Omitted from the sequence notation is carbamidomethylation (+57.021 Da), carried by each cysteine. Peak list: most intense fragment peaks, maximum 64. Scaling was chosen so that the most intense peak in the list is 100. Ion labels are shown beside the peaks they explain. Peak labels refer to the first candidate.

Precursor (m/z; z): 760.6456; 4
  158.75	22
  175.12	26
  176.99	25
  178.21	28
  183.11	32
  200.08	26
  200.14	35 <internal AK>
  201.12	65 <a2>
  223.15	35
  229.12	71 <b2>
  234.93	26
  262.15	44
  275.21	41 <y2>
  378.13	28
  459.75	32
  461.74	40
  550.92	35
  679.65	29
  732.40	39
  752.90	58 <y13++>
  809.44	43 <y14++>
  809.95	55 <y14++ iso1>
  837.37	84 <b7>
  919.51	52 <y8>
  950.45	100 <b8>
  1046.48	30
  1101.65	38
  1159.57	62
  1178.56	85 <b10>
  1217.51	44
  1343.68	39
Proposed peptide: LDEVDHQILDMLIDNTRVPFTDIAKK
Probability correct: 90%
Bond coverage: 8 of 25 | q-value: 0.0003 | Source protein: Transcriptional regulator, AsnC family (Fjoh_2805, A5FG46) | Taxon: Flavobacterium johnsoniae | Neutral mass: 3038.553 Da | Residues the ladder does not order: L1-D2, E3-Q7, L9-D10, M11-L12, D14-V18, P19-A24

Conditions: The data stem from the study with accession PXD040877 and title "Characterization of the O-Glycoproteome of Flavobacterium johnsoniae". Origin (species): Flavobacterium johnsoniae UW101. The sample: strain: UW101; material: soluble fraction; extract: SDS-PAGE gel bands, trypsin digest. Digestion of the proteins employed trypsin. Which instrument? Orbitrap Fusion Lumos.